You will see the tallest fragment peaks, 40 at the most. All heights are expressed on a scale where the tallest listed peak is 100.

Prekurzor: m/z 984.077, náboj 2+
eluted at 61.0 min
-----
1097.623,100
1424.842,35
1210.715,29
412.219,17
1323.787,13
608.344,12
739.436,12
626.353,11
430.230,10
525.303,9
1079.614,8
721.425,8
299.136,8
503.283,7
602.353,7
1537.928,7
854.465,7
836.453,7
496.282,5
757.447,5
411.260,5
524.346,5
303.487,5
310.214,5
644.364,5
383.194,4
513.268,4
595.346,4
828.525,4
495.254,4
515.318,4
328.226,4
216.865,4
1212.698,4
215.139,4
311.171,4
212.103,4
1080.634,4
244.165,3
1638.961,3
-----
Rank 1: LSQTITLLPGDIIVTGTPK
Estimated probability: 0.99
Elemental formula: C89H155N21O28 | Calculated monoisotopic mass: 1966.1350 Da | Protein match: GH23390p (Dmel\CG6028, Q95SI7) | Taxon: Drosophila melanogaster | Stretches of unproven order: L1-Q3, P9-D11, T15-T17, P18-K19
Explained peaks:
  215.139 int TI
  244.165 y2
  310.214 int ITL-H2O
  311.171 b3-H2O
  328.226 int ITL
  383.194 int LPGD
  412.219 b4-H2O
  430.230 b4
  496.282 int PGDII
  503.283 y5
  525.303 b5-H2O
  595.346 int PGDIIV
  602.353 y6
  626.353 b6-H2O
  644.364 b6
  739.436 b7-H2O
  757.447 b7
  828.525 y8
  1079.614 y11-H2O
  1097.623 y11
  1210.715 y12
  1323.787 y13
  1424.842 y14
  1537.928 y15
  1638.961 y16

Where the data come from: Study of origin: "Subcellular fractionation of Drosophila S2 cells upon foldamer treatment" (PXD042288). The sample was taken from Drosophila melanogaster. The sample: material: cultured cells; medium: Schneider's Drosophila medium; time: 48 h. enzyme=trypsin. Precursors were fragmented using HCD; instrument: Q Exactive HF.